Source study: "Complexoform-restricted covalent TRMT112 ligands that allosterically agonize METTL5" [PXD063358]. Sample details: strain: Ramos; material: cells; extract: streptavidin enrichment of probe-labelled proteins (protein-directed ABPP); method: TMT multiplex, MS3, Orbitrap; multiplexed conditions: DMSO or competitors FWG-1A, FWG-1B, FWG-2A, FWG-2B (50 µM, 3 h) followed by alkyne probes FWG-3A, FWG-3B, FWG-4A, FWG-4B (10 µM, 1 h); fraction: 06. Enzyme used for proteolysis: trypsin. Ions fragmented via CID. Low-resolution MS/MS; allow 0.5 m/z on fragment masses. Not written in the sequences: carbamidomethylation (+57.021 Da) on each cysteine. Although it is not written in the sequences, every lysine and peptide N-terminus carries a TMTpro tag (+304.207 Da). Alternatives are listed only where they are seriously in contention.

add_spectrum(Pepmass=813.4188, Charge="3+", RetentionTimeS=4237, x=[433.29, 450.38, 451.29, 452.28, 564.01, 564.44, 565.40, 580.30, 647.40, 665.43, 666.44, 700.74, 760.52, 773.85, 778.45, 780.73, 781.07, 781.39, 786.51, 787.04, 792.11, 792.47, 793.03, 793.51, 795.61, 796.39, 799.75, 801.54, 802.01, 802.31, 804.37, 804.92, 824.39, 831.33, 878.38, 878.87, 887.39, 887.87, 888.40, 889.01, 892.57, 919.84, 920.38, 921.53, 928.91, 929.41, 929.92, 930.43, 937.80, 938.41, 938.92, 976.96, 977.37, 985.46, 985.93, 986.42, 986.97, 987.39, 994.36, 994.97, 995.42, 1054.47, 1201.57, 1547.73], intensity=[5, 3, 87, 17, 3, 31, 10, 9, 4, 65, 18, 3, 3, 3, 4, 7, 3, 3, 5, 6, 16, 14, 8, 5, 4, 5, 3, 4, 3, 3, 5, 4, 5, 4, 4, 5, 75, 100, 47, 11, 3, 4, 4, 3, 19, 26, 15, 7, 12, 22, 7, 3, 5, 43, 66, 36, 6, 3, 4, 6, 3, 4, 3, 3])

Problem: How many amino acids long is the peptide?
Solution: Number of residues: 15.

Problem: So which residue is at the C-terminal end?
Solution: Lysine, written K.

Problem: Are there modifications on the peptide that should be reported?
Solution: Yes, it carries oxidation on M2 and oxidation on M7.

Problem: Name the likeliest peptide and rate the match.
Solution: QM[Oxidation]PFTEM[Oxidation]SEENITIK [99%]

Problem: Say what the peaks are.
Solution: y1 451.29, y1 isotope 452.28, y2 564.44, y2 isotope 565.40, b2 580.30, y3-18 647.40, y3 665.43, y3 isotope 666.44, y4-18 760.52, b10^2 773.85, y4 778.45, b4 824.39, b12^2 887.87, y5 892.57, b13-18^2 928.91, b13^2 938.41, b14-18^2 985.46, b6 1054.47, b7 1201.57

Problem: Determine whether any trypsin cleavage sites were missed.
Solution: The peptide contains none.

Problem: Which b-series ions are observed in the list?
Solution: b2, b4, b6, b7, b10, b12 and b13.

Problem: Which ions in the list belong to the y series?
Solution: y1, y2, y3, y4 and y5.

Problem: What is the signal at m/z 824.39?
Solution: m/z 824.39 corresponds to b4, i.e. the first 4 residues (QMPF), charge 1+.